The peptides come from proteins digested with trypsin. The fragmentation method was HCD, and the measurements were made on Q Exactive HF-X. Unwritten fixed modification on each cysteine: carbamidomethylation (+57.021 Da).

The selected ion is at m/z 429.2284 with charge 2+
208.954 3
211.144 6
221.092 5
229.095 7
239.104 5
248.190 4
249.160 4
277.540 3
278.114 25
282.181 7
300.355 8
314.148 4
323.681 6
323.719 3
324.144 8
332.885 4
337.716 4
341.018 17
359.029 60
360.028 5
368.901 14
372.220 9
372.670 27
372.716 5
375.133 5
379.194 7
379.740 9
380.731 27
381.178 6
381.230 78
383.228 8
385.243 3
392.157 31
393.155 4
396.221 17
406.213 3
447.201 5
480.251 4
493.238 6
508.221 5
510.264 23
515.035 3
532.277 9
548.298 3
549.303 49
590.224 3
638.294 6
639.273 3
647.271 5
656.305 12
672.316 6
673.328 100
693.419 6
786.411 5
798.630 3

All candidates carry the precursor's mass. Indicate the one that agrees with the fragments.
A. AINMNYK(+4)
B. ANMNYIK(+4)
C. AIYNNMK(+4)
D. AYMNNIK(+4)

AIYNNMK(+4), candidate C.

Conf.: very strong, 99%
Ions assigned: y2 at 282.181, y3 at 396.221, y4 at 510.264, y5 at 673.328, y6 at 786.411, y3-NH3 at 379.194, y4-NH3 at 493.238, y5-NH3 at 656.305, int(YNN) at 392.157